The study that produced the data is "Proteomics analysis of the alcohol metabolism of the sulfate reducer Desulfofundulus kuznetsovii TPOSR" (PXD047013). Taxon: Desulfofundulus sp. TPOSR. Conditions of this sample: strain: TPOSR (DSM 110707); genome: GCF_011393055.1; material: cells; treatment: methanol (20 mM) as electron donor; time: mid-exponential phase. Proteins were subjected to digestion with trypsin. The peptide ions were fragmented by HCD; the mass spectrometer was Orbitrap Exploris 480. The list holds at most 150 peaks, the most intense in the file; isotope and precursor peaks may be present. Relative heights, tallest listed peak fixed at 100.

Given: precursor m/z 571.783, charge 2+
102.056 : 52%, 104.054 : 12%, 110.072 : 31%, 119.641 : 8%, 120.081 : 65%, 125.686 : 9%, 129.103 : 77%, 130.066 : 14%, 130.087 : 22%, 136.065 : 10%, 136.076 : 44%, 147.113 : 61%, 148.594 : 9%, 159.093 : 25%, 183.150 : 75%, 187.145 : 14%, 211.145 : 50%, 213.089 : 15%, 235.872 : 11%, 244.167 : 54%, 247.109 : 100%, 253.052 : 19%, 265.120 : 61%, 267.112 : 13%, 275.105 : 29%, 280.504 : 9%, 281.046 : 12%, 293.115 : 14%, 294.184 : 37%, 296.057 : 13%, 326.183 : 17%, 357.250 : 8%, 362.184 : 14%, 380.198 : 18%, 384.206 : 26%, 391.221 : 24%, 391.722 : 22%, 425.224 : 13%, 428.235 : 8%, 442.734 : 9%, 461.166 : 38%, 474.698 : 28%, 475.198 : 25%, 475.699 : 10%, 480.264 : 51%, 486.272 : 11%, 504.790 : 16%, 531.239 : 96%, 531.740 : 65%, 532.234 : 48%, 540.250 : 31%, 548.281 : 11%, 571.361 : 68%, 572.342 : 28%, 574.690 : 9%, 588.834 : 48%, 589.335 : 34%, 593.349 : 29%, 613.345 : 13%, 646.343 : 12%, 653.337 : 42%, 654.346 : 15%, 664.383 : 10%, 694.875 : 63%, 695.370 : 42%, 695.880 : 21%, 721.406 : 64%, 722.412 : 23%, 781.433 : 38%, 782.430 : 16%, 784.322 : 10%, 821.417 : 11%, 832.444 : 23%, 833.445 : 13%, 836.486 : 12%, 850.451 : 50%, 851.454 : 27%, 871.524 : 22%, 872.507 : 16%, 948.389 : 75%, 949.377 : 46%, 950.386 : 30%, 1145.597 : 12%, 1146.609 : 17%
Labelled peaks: y1 (147.113) | y2 (294.184) | y3 (480.264) | y4 (593.349) | y5 (664.383) | y6 (721.406) | y7 (850.451) | b2 (293.115) | y1-H2O (129.103) | y1-NH3 (130.087) | y7-H2O (832.444) | b2-H2O (275.105) | b4-H2O (461.166) | a1 (102.056) | a2 (265.120) | GALW internal (428.235) | immonium F (120.081) | immonium Y (136.076) | immonium W (159.093) | y6 iso1 (722.412) | y7-H2O iso1 (833.445) | y7 iso1 (851.454)
Peptide: EYEGALWFK
Assignment confidence: almost certain, 99%
PTMs: none
Share of listed intensity explained: 33%
Bond coverage: 7 of 8
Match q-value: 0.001
Protein match: Arginine--tRNA ligase (argS, A0A1M6KBN1)
Protein positions: 291-299